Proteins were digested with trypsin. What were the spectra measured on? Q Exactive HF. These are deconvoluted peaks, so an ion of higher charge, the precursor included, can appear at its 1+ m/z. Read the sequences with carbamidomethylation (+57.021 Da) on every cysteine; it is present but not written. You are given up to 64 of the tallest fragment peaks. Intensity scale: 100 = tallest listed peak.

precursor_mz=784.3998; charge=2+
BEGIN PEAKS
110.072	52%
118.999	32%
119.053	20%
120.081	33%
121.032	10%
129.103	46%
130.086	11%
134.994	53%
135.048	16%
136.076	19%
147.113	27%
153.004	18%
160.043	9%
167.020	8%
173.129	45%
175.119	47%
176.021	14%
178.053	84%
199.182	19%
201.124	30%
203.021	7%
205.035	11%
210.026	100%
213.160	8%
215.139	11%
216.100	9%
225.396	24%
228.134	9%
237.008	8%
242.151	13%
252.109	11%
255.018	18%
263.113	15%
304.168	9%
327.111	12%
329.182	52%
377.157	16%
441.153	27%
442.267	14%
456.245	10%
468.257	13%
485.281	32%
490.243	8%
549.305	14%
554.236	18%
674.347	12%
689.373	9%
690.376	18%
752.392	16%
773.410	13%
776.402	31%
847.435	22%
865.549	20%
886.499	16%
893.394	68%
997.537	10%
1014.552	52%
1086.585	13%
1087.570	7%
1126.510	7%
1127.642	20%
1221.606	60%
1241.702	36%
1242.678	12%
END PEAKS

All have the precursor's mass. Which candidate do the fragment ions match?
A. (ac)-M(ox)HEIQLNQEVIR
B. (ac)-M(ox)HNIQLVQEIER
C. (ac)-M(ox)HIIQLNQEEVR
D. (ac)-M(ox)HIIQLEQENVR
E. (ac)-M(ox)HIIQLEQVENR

(ac)-M(ox)HNIQLVQEIER, candidate B.

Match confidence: 99%
Peaks accounted for:
y1: 175.119
y5: 674.347
y6: 773.410
y7: 886.499
y8: 1014.552
y9: 1127.642
y10: 1241.702
b2: 327.111
b3: 441.153
b4: 554.236
y8-NH3: 997.537
b2-CH4SO: 263.113
b3-CH4SO: 377.157
b4-CH4SO: 490.243
immonium H: 110.072